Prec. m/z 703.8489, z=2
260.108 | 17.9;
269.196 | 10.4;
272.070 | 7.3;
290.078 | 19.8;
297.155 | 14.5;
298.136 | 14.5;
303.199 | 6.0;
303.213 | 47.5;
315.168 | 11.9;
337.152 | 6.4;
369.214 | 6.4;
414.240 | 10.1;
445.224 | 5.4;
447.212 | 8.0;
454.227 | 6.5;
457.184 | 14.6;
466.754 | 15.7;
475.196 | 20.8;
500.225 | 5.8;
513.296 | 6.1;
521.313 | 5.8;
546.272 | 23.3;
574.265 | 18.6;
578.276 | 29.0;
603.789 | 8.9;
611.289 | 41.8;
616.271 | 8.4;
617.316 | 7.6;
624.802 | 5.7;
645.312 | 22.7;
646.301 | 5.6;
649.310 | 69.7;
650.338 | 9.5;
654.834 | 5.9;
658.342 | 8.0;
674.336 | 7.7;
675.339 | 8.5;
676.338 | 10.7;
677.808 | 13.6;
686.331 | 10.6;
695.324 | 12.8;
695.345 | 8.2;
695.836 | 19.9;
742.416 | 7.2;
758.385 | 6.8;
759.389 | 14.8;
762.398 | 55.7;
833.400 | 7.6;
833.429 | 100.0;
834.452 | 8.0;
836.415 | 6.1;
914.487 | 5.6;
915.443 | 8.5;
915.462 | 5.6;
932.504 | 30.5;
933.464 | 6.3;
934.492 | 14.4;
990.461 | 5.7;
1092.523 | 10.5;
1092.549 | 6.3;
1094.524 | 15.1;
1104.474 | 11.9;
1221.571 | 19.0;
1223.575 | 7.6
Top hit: GKEC[Carbamidomethyl]VAIAC[Carbamidomethyl]DKR
Confidence in the match: secure
Modifications: carbamidomethylation on C4 and carbamidomethylation on C9
Elemental formula: C56H99N19O19S2
Precursor error: +1.9 ppm
Matched intensity: 68%
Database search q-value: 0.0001
Assignments: 260.108 is int C[Carbamidomethyl]V | 272.070 is int EC[Carbamidomethyl]-H2O | 290.078 is int EC[Carbamidomethyl] | 297.155 is b3-H2O | 298.136 is b3-NH3 | 303.213 is y2 | 315.168 is b3 | 457.184 is b4-H2O | 466.754 is y8²⁺ | 475.196 is b4 | 546.272 is a5 | 574.265 is b5 | 578.276 is y4 | 611.289 is y10²⁺ | 645.312 is b6 | 649.310 is y5 | 675.339 is y11²⁺ | 695.324 is prec-NH3²⁺ | 758.385 is b7 | 762.398 is y6 | 833.429 is y7 | 914.487 is y8-H2O | 915.462 is y8-NH3 | 932.504 is y8 | 1092.523 is y9 | 1104.474 is b10 | 1221.571 is y10

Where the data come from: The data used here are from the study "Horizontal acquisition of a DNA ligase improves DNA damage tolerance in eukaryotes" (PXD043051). The specimen is from Adineta vaga. Sample conditions: material: whole animal soluble protein extract. Protease used: trypsin. Spectrometer: timsTOF Pro.